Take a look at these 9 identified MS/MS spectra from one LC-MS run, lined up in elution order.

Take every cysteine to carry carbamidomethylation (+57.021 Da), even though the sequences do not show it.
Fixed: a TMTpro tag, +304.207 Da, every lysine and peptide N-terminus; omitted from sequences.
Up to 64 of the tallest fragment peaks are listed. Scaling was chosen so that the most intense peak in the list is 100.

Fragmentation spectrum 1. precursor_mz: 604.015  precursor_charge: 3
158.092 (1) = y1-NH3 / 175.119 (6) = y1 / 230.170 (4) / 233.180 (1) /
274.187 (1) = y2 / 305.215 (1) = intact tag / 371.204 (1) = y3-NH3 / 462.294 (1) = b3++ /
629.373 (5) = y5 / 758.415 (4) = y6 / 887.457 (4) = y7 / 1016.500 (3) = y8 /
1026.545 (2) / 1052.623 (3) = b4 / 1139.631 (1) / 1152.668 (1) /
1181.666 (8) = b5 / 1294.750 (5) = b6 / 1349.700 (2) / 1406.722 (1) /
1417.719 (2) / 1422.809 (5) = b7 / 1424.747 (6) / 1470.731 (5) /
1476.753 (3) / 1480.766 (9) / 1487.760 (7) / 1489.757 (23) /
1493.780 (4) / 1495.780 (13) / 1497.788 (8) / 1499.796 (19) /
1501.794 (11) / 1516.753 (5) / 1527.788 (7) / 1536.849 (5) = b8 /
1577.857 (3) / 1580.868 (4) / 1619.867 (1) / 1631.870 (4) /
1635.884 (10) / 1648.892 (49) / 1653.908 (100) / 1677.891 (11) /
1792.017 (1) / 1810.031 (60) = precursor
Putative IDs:
#1 GKEEELQNVR (high)
Calculated mass: 1809.0242 Da | Protein: GRIP1-associated protein 1 (Gripap1, Q9JHZ4) | Position in protein: 556-565 | Measured neutral mass: 1809.023 Da

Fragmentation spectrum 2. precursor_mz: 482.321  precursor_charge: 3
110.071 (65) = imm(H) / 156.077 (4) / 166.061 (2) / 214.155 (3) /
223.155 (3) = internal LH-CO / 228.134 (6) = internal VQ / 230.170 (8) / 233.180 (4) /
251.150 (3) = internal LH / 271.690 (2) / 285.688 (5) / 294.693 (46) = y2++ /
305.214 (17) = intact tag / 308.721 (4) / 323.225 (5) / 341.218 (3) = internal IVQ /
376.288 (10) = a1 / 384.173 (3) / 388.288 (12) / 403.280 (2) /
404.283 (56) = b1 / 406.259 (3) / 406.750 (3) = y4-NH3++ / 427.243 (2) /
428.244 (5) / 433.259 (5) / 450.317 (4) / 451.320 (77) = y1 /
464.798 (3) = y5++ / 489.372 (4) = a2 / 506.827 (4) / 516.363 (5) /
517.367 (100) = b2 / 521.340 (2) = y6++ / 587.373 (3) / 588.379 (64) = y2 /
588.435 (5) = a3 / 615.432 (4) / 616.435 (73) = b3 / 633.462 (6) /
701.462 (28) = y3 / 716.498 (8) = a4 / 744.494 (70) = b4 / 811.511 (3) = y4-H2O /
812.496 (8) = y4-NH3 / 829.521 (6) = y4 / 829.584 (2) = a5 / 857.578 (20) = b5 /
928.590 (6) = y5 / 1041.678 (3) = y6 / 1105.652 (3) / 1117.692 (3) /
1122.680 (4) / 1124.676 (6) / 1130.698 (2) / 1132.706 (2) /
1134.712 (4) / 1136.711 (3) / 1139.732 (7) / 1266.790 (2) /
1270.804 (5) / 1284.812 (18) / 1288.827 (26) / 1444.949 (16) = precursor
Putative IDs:
#1 VIVQLHK (very high)
Calculated mass: 1443.9423 Da | Protein: Zyg-11 related, cell cycle regulator (Zer1, A0ABK0LLN4) | Position in protein: 348-354 | Measured neutral mass: 1443.941 Da

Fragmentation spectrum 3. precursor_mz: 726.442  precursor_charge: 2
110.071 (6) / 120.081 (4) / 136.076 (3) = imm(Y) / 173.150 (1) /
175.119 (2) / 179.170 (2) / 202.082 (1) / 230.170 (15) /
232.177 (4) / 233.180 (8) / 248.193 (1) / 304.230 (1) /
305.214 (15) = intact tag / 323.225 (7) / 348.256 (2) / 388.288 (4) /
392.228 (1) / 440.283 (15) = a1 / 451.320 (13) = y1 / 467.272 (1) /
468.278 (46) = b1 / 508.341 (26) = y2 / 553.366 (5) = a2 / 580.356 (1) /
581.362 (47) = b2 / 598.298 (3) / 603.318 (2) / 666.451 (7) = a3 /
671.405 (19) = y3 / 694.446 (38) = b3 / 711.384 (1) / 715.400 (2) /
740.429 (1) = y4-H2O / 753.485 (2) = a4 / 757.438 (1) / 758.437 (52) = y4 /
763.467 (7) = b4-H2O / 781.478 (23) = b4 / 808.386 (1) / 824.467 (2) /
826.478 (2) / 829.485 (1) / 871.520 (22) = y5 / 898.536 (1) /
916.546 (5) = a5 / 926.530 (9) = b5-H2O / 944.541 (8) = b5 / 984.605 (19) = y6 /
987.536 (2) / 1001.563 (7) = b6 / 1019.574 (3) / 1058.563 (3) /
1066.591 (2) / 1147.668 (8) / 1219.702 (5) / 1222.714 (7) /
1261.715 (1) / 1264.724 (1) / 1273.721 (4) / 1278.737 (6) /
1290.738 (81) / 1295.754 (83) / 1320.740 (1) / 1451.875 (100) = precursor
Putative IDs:
#1 YLISYGK (very high)
Calculated mass: 1450.8681 Da | Protein: Phosphoinositide phospholipase C (Plcl2, F1M324) | Position in protein: 249-255 | Measured neutral mass: 1450.869 Da

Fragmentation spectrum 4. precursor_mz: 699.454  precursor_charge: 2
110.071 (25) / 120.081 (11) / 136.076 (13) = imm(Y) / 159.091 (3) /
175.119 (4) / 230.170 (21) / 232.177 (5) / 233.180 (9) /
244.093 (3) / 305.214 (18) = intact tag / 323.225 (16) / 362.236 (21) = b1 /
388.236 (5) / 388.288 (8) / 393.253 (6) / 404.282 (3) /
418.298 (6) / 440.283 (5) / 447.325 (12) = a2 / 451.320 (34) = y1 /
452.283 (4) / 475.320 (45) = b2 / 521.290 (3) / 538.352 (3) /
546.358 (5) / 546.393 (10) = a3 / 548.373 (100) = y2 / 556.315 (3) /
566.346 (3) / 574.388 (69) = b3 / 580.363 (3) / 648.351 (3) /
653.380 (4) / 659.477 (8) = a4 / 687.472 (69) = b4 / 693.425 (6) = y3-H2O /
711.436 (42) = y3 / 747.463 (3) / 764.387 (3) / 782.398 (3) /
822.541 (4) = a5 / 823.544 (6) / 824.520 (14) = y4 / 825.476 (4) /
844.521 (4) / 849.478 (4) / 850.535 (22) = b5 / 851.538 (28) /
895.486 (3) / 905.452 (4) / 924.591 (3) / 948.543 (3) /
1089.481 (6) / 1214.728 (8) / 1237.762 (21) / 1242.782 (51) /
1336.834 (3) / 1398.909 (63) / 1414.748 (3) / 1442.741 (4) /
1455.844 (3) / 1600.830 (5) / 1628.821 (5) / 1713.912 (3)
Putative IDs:
#1 GLVLYPK (high)
#2 GLVIYPK (very low)
The I/L forms fit the peaks equally well.
Calculated mass: 1396.8939 Da | Measured neutral mass: 1396.893 Da

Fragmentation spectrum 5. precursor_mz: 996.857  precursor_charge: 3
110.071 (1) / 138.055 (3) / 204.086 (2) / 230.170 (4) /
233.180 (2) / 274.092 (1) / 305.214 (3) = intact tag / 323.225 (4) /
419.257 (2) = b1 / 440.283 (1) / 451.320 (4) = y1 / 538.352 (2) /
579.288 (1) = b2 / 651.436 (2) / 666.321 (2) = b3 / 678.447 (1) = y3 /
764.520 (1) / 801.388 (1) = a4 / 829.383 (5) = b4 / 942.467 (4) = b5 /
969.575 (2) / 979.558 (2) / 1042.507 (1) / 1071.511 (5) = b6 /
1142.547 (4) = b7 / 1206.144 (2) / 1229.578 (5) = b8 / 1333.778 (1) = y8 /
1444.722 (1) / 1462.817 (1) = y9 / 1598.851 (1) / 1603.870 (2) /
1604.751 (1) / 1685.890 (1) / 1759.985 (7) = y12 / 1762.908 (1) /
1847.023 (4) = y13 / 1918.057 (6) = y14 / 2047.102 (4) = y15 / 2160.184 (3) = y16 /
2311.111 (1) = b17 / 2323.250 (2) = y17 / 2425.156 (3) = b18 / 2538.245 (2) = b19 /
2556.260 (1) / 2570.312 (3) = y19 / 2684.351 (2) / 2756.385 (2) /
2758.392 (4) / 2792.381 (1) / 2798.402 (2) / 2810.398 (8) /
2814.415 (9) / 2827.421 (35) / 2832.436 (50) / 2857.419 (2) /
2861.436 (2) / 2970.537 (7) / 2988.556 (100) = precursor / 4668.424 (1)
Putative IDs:
#1 NCSYLEASPSLEQLREENLK (very high)
Calculated mass: 2987.5519 Da | Measured neutral mass: 2987.549 Da

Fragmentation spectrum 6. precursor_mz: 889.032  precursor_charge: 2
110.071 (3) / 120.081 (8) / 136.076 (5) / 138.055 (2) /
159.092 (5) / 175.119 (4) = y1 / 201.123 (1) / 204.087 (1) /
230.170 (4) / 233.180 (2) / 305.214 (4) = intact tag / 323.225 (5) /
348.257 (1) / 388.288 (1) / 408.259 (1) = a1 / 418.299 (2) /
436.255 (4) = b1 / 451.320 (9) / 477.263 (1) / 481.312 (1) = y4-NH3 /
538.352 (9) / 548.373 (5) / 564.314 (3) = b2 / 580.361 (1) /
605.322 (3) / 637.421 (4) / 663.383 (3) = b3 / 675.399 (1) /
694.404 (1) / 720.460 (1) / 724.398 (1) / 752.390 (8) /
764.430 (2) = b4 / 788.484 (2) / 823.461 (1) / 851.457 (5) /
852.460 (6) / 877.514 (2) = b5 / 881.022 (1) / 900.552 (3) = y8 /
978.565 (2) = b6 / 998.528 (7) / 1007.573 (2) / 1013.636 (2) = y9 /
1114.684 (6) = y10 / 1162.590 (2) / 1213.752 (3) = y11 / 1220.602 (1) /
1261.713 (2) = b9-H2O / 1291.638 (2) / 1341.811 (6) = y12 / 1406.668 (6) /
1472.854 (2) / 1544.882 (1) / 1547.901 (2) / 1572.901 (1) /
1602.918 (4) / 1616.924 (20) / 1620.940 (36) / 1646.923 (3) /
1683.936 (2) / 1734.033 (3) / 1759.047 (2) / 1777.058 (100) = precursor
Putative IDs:
#1 MQVTITLTSPIIR (high)
Calculated mass: 1776.0504 Da | Protein: Zinc finger RNA-binding protein (Zfr, Q562A2) | Position in protein: 860-872 | Measured neutral mass: 1776.049 Da
Probably co-isolated: GDQFVFYEDWGETM[+15.9949]VSK, charge 3, m/z 888.10; its peaks: y1 451.32, b2 477.26, y2 538.35, b3 605.32, y3 637.42, b4 752.39, b5 851.46, b6 998.53

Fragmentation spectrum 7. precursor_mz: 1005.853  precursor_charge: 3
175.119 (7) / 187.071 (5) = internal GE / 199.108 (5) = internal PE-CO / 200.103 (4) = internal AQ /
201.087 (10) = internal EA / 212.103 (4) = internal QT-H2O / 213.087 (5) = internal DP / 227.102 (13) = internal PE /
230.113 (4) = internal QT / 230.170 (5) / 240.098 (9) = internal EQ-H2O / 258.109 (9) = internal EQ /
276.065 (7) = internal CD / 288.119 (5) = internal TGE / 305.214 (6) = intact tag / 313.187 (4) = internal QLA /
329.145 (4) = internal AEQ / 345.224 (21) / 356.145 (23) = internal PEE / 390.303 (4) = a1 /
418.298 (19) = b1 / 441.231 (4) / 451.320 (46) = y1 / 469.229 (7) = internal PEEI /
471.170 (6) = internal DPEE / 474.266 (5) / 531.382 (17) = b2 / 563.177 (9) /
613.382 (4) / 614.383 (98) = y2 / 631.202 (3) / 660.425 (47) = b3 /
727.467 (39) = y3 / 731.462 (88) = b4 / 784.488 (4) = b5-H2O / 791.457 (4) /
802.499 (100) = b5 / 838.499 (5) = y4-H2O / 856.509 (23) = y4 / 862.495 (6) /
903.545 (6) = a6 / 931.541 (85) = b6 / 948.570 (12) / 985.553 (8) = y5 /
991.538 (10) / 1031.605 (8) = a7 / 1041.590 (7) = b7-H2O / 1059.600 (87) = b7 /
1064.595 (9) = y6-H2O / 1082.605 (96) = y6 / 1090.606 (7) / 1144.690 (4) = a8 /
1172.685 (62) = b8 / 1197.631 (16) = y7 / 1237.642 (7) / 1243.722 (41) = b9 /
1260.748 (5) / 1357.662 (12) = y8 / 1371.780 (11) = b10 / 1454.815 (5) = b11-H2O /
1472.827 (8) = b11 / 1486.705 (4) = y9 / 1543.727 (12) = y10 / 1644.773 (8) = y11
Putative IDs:
#1 LLEAAEQLAQTGECDPEEIYK (very high)
Calculated mass: 3014.5404 Da | Protein: Kalirin (Kalrn, P97924) | Position in protein: 579-599 | Measured neutral mass: 3014.537 Da

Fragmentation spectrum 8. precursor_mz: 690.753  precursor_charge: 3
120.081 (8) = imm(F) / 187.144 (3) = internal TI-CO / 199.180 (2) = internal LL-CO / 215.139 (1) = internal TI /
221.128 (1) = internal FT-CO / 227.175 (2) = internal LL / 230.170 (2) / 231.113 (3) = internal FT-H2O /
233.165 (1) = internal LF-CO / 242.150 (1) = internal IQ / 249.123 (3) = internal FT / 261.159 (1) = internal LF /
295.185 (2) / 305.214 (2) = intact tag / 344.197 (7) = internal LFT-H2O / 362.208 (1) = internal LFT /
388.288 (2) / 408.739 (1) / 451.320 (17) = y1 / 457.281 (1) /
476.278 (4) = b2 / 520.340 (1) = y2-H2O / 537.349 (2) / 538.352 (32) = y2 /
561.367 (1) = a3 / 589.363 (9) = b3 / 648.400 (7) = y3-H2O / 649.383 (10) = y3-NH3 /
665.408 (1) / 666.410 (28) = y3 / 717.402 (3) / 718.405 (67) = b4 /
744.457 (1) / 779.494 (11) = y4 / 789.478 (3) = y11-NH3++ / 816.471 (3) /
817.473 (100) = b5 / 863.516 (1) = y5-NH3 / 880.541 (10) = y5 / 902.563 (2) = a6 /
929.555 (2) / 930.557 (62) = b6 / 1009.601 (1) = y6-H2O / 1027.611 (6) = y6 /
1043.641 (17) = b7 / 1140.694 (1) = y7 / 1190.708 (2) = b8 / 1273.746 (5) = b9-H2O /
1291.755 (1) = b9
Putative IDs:
#1 GNLEVLLFTIQSK (very high)
Calculated mass: 2069.2382 Da | Measured neutral mass: 2069.237 Da

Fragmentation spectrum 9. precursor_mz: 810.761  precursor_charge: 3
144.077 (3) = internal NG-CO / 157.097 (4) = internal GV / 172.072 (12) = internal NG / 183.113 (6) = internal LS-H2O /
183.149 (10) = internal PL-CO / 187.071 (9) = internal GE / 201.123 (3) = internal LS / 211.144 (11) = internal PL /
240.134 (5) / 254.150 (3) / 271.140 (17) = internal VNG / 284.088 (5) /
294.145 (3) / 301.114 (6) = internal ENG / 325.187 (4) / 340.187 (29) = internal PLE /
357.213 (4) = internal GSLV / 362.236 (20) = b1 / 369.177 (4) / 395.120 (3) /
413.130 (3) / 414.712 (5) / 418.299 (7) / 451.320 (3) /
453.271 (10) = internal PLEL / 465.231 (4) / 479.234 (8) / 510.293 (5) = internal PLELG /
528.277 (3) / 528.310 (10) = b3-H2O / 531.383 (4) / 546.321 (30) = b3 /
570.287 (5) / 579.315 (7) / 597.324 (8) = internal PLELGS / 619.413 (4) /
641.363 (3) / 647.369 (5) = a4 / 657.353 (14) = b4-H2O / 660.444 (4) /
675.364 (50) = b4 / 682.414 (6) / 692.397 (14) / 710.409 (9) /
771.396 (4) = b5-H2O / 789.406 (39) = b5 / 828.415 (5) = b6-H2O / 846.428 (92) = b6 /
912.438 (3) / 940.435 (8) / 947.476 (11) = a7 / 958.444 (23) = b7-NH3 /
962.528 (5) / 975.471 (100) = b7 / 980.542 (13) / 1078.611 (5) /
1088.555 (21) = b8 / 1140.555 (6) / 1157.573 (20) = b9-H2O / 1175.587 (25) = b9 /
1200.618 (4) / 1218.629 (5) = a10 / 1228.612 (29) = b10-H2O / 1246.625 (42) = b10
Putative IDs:
#1 GPSENGELSAPLELGSLVNGVS (high)
Calculated mass: 2429.2610 Da | Measured neutral mass: 2429.261 Da

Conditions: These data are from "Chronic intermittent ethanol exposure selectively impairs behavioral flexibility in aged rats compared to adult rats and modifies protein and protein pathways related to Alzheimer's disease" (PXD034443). The origin of the sample is Rattus norvegicus. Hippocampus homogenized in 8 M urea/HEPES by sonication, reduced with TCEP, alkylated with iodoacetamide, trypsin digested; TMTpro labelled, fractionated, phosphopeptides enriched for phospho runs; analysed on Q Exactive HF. Sample conditions: material: hippocampus; time: young adult (8 weeks old at start); tmt mix: ethanol gavage and water gavage rats; fraction: 20. The peptides result from digestion with trypsin. These spectra were measured on Q Exactive HF.